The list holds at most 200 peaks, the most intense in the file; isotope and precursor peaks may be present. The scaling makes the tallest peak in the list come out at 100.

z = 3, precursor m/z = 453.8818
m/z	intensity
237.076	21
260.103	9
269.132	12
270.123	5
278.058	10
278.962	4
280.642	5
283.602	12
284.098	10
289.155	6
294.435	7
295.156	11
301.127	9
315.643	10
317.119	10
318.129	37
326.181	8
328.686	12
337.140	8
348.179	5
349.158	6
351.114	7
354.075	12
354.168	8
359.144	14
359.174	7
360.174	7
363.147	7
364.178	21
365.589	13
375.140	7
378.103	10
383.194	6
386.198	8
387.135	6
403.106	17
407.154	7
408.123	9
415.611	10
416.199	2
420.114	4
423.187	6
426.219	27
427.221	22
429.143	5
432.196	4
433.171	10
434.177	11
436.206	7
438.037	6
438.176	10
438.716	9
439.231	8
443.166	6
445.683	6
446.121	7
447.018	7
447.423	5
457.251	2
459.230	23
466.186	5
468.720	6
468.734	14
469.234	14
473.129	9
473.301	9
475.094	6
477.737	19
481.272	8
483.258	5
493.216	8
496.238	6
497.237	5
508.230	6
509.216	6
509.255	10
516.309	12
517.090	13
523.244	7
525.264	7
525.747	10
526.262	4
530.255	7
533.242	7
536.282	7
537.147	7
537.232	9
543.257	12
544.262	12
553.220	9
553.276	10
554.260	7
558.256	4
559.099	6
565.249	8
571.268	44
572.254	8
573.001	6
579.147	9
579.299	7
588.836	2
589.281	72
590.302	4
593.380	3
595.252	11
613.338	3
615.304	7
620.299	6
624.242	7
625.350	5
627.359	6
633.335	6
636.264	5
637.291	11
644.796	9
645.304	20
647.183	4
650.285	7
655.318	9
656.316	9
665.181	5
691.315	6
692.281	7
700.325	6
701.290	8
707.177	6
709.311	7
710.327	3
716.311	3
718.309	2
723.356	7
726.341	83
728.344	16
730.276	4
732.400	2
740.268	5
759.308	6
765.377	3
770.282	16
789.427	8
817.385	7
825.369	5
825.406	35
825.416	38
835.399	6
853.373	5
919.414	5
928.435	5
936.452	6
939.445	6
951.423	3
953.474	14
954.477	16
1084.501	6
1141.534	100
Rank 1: AFGMQVHYHNR
Est. probability: 99%
Mods: none; Formula: C60H86N20O15S; Precursor error: -4.9 ppm; Explained intensity: 29%; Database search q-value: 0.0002
Marked peaks:
359.17,internal-MQV
426.22,y_3
468.73,y_7-NH3 2+
469.23,y_7-NH3 2+ 13C
571.27,y_9 2+
572.25,y_4-NH3
589.28,y_4
644.80,y_10 2+
709.31,y_5-NH3
726.34,y_5
825.42,y_6
936.45,y_7-NH3
953.47,y_7
954.48,y_7 13C
1084.50,y_8
1141.53,y_9

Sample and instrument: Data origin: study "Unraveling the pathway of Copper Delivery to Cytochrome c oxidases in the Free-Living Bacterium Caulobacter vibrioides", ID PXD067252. Sample: Caulobacter vibrioides NA1000. Sample details: strain: NA1000; material: whole cells. Proteins were subjected to digestion with trypsin. Instrument | timsTOF Pro.